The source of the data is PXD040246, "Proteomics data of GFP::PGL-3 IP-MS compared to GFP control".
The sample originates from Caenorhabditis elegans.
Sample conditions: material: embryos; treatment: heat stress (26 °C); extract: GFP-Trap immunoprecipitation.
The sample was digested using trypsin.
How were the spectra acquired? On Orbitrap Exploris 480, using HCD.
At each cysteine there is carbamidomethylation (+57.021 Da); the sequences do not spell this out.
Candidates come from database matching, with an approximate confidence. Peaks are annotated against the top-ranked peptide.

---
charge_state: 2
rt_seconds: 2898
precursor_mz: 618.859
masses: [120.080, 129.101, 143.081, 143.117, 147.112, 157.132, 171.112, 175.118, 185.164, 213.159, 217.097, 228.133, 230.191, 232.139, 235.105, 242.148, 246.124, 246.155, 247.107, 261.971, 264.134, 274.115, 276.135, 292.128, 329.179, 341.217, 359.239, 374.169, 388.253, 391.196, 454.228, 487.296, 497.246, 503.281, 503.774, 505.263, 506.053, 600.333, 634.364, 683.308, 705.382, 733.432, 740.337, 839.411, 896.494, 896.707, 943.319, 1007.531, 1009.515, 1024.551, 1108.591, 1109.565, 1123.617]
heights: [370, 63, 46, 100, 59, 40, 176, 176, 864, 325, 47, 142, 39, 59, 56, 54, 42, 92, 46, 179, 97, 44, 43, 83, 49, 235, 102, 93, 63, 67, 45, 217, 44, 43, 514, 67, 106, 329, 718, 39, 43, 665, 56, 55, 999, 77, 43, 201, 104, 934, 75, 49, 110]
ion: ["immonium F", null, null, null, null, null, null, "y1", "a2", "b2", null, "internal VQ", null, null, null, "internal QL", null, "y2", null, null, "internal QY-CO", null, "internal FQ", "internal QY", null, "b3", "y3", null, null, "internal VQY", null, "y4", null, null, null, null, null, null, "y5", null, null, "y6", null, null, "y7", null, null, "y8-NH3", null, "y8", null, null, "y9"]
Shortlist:
* IVQYVFQLAR (confidence 99%)
PTMs: none
Chemical formula: C59H93N15O14
Calculated monoisotopic mass: 1235.7026 Da
Explained intensity: 69%
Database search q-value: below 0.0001
From protein: AP-3 complex subunit beta (apb-3, O45718)
Neutral mass: 1235.703 Da